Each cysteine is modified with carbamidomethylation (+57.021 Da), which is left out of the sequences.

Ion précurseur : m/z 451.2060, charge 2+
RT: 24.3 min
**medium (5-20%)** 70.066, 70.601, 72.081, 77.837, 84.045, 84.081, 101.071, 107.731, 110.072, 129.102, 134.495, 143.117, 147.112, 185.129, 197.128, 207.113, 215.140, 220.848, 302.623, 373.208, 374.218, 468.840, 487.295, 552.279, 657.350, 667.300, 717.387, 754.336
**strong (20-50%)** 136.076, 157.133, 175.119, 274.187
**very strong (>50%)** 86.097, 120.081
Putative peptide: FSDYDVR 99%
Modified residues: none; Chemical formula: C40H56N10O14; Precursor mass error: -0.3 ppm; Intensity explained: 48%; Protein match: Casein kinase II subunit alpha (ASPBRDRAFT_30035, A0A1L9UIW5); Protein's organism: Aspergillus brasiliensis; Precursor neutral mass: 900.397 Da
Peaks accounted for: imm. F 120.081; y_2 274.187; y_1 175.119; imm. Y 136.076; imm. V 72.081; a_2 207.113; y_6 754.336; y_5 667.300; y_4 552.279

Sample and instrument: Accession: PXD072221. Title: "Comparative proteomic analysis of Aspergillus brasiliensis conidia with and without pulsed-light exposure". The sample was taken from Aspergillus brasiliensis CBS 101740. The sample: strain: CBS 101740; material: conidia; treatment: pulsed light; dose: 1.24 J/cm2. Enzymatic digestion was performed using trypsin. Instrument = Q Exactive HF.